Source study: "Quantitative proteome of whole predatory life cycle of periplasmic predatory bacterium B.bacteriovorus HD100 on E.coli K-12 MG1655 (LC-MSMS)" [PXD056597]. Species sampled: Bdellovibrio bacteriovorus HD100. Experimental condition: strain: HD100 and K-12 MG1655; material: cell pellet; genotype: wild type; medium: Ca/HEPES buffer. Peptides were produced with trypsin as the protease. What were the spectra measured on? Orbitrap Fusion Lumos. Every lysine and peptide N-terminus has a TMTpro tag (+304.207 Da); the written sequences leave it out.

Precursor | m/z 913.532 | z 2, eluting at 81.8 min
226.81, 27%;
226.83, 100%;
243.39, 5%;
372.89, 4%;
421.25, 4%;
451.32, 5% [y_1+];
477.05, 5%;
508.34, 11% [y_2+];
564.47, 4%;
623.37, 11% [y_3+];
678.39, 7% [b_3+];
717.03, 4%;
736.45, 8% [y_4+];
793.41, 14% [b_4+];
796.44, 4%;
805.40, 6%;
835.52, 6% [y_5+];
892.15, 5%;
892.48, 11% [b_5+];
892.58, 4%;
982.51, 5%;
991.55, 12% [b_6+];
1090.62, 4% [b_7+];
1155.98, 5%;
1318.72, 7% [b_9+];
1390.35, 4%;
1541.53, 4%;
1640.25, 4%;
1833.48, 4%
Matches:
* EMLDVVVIDGK, near certain
Monoisotopic mass: 1825.0516 Da | Explained intensity: 33% | Backbone bonds with an ion: 8 of 10 | Source protein: succinate dehydrogenase (sdhA, Q6MRQ0) | Protein positions: 192-202 | Species: Bdellovibrio bacteriovorus | Precursor neutral mass: 1825.049 Da | Order not fixed by the main ion series: E1-L3